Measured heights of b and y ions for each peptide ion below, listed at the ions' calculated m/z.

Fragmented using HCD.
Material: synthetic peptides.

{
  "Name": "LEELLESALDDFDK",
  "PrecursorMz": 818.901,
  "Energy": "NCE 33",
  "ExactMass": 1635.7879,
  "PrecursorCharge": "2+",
  "mz_values": [147.113, 243.134, 372.177, 409.208, 485.261, 524.235, 639.262, 752.346, 823.383, 910.415, 1039.458, 1152.542, 1265.626, 1394.669],
  "intensity_values": [50, 100, 80, 39, 33, 36, 22, 21, 15, 52, 55, 58, 19, 17],
  "ion": ["y1", "b2", "b3", "y3", "b4", "y4", "y5", "y6", "y7", "y8", "y9", "y10", "y11", "y12"]
}

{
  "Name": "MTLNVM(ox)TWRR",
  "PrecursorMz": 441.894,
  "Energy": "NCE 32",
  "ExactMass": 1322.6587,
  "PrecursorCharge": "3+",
  "mz_values": [175.119, 233.095, 259.153, 309.677, 331.220, 383.195, 432.729, 489.751, 517.299, 546.293, 596.816, 618.347, 765.382, 864.451],
  "intensity_values": [48, 21, 2, 4, 2, 5, 13, 51, 4, 86, 100, 6, 2, 1],
  "ion": ["y1", "b2", "y3++", "y4++", "y2", "y5++", "y6++", "y7++", "y3", "y8++", "y9++", "y4", "y5", "y6"]
}

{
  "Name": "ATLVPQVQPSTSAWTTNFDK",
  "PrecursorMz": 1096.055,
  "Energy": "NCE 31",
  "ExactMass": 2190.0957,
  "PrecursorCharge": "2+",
  "mz_values": [147.113, 173.092, 262.140, 286.176, 385.245, 409.208, 482.297, 523.251, 610.356, 624.299, 677.817, 709.424, 725.346, 837.483, 855.410, 903.936, 911.426, 953.471, 982.463, 1069.495, 1170.543, 1257.575, 1354.627, 1482.686, 1581.754, 1709.813, 1806.866],
  "intensity_values": [3, 9, 6, 47, 19, 7, 1, 8, 4, 13, 4, 4, 23, 3, 1, 36, 17, 2, 9, 10, 6, 6, 100, 14, 14, 2, 44],
  "ion": ["y1", "b2", "y2", "b3", "b4", "y3", "b5", "y4", "b6", "y5", "y12++", "b7", "y6", "b8", "y15++", "y16++", "y7", "y17++", "y8", "y9", "y10", "y11", "y12", "y13", "y14", "y15", "y16"]
}

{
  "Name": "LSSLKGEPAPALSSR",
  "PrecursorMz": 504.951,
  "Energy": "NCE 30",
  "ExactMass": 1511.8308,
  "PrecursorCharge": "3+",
  "mz_values": [175.119, 201.123, 288.155, 315.682, 349.183, 351.201, 406.729, 442.248, 462.267, 556.807, 630.357, 656.865, 715.398, 798.447, 883.488, 984.511],
  "intensity_values": [12, 97, 51, 100, 13, 4, 14, 3, 31, 4, 97, 9, 27, 8, 29, 5],
  "ion": ["y1", "b2", "b3", "y6++", "y3", "y7++", "b8++", "b9++", "y4", "y11++", "y6", "y13++", "b7", "y8", "b9", "y10"]
}

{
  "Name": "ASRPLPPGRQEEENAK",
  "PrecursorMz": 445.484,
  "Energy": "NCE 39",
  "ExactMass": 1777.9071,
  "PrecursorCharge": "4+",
  "mz_values": [147.113, 158.092, 159.076, 206.619, 218.150, 263.161, 311.687, 315.178, 332.193, 386.523, 412.230, 461.235, 525.314, 530.755, 579.281, 590.278, 627.807, 1060.502, 1157.555],
  "intensity_values": [31, 6, 5, 2, 16, 3, 2, 39, 7, 3, 15, 3, 100, 7, 53, 2, 8, 2, 3],
  "ion": ["y1", "b3++", "b2", "b4++", "y2", "b5++", "b6++", "b3", "y3", "y10+++", "b4", "y4", "b5", "y9++", "y10++", "y5", "y11++", "y9", "y10"]
}

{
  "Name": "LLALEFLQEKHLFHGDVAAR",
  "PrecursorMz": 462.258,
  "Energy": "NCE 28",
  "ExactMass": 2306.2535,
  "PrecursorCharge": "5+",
  "mz_values": [175.119, 227.175, 246.156, 298.213, 317.193, 363.188, 416.262, 436.722, 493.264, 503.264, 531.289, 540.958, 561.794, 588.310, 589.981, 625.841, 632.995, 670.690, 690.363, 694.369, 725.369, 754.392, 810.934, 872.437, 884.468],
  "intensity_values": [21, 60, 8, 28, 15, 56, 17, 12, 9, 36, 15, 67, 37, 56, 100, 26, 93, 48, 56, 27, 35, 41, 30, 23, 21],
  "ion": ["y1", "b2", "y2", "b3", "y3", "y7++", "y4", "y8++", "y9++", "y13+++", "y5", "y14+++", "y10++", "y6", "y15+++", "y11++", "y16+++", "y17+++", "y12++", "y18+++", "y7", "y13++", "y14++", "y8", "y15++"]
}

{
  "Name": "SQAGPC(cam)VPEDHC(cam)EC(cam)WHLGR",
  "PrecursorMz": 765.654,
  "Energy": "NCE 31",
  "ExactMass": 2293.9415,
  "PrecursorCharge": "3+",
  "mz_values": [175.119, 216.098, 232.140, 287.135, 344.156, 345.224, 441.209, 482.283, 559.237, 627.766, 668.363, 685.280, 700.308, 749.801, 798.328, 828.393, 847.862, 927.877, 957.436, 976.403, 1004.914, 1032.411, 1040.433, 1041.431, 1117.467, 1254.526, 1369.552, 1595.648],
  "intensity_values": [3, 86, 10, 23, 5, 6, 1, 9, 3, 7, 4, 6, 1, 4, 100, 5, 17, 9, 6, 31, 32, 4, 37, 34, 10, 10, 3, 15],
  "ion": ["y1", "b2", "y2", "b3", "b4", "y3", "b5", "y4", "y8++", "y9++", "y5", "y10++", "b7", "y11++", "y12++", "y6", "y13++", "y14++", "y7", "y15++", "y16++", "b17++", "y17++", "b10", "y8", "y9", "y10", "y12"]
}

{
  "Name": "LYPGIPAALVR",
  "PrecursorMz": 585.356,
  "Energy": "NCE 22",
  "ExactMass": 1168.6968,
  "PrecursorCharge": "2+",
  "mz_values": [175.119, 274.187, 277.155, 313.703, 370.245, 374.207, 387.271, 431.229, 447.282, 458.309, 528.814, 544.313, 626.398, 641.366, 739.482, 796.504, 893.557],
  "intensity_values": [1, 1, 7, 1, 1, 1, 1, 1, 100, 1, 2, 3, 12, 1, 1, 1, 11],
  "ion": ["y1", "y2", "b2", "y6++", "y7++", "b3", "y3", "b4", "y9++", "y4", "y10++", "b5", "y6", "b6", "y7", "y8", "y9"]
}

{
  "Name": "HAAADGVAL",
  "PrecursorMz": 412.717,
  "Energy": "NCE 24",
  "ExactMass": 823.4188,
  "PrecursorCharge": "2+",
  "mz_values": [132.102, 203.139, 209.103, 262.117, 280.140, 311.651, 347.169, 351.178, 466.204, 523.226, 622.294, 693.331],
  "intensity_values": [42, 51, 4, 3, 2, 8, 5, 3, 4, 41, 100, 51],
  "ion": ["y1", "y2", "b2", "b6++", "b3", "b7++", "b8++", "b4", "b5", "b6", "b7", "b8"]
}

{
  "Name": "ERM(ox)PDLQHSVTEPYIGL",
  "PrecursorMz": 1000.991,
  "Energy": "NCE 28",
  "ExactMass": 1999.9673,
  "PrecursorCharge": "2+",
  "mz_values": [189.123, 286.151, 302.207, 433.186, 465.271, 512.237, 555.753, 562.324, 605.288, 645.266, 655.812, 691.366, 720.333, 758.350, 768.859, 792.414, 850.391, 858.419, 886.409, 906.933, 935.444, 936.470, 1023.468, 1110.500, 1115.573, 1209.568, 1310.616, 1439.658],
  "intensity_values": [1, 5, 19, 7, 3, 6, 26, 100, 24, 20, 16, 5, 100, 7, 57, 3, 95, 3, 25, 46, 20, 3, 20, 8, 12, 28, 7, 57],
  "ion": ["y2", "b2", "y3", "b3", "y4", "b8++", "b9++", "y5", "b10++", "b5", "b11++", "y6", "b12++", "b6", "b13++", "y7", "b14++", "y15++", "b7", "b15++", "b16++", "y16++", "b8", "b9", "y10", "b10", "b11", "b12"]
}

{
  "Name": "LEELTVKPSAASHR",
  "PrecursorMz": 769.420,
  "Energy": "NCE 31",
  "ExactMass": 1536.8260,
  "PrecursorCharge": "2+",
  "mz_values": [175.119, 243.134, 312.178, 363.188, 372.177, 399.210, 427.236, 470.247, 485.261, 527.294, 541.284, 583.836, 586.308, 628.316, 648.357, 685.377, 712.878, 725.369, 853.464, 952.532, 1053.580, 1068.594, 1166.664, 1295.707, 1363.722],
  "intensity_values": [9, 19, 1, 2, 27, 2, 6, 2, 6, 4, 3, 9, 9, 3, 15, 4, 6, 100, 46, 22, 24, 1, 5, 3, 2],
  "ion": ["y1", "b2", "y2", "y7++", "b3", "y3", "y8++", "y4", "b4", "y10++", "y5", "y11++", "b5", "y6", "y12++", "b6", "y13++", "y7", "y8", "y9", "y10", "b10", "y11", "y12", "b13"]
}

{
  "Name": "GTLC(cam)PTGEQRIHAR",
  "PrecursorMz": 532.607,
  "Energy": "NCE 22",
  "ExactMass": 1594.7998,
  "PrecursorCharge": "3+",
  "mz_values": [159.076, 175.119, 272.160, 390.733, 432.191, 483.765, 534.289, 582.815, 662.831, 719.373],
  "intensity_values": [4, 1, 3, 1, 9, 1, 1, 100, 45, 17],
  "ion": ["b2", "y1", "b3", "y6++", "b4", "y8++", "y9++", "y10++", "y11++", "y12++"]
}

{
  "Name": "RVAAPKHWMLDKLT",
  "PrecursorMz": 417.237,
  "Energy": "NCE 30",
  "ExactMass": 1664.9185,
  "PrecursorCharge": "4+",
  "mz_values": [120.066, 233.150, 254.157, 256.177, 295.181, 316.184, 327.214, 359.864, 361.245, 380.732, 398.251, 423.566, 435.901, 447.245, 453.741, 473.772, 476.271, 478.599, 495.304, 516.294, 539.292, 586.318, 589.356, 595.834, 623.399, 634.845, 653.348, 717.395, 720.396, 760.458, 906.475, 1043.534],
  "intensity_values": [47, 8, 7, 20, 3, 22, 100, 5, 12, 83, 49, 14, 6, 3, 5, 81, 25, 8, 13, 12, 28, 4, 34, 16, 43, 11, 36, 11, 12, 9, 5, 4],
  "ion": ["y1", "y2", "b7+++", "b2", "y5++", "b8+++", "b3", "b9+++", "y3", "b7++", "b4", "y10+++", "b11+++", "y11+++", "y7++", "b8++", "y4", "b12+++", "b5", "b13+++", "b9++", "y9++", "y5", "b10++", "b6", "y10++", "b11++", "b12++", "y6", "b7", "y7", "y8"]
}

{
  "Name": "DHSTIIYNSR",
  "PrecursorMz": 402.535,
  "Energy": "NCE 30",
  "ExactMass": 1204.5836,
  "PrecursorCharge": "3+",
  "mz_values": [175.119, 253.093, 262.151, 270.132, 326.674, 340.125, 376.194, 441.173, 539.257, 554.257, 652.341, 667.341, 765.425],
  "intensity_values": [48, 27, 11, 4, 1, 8, 45, 25, 100, 22, 18, 6, 1],
  "ion": ["y1", "b2", "y2", "y4++", "y5++", "b3", "y3", "b4", "y4", "b5", "y5", "b6", "y6"]
}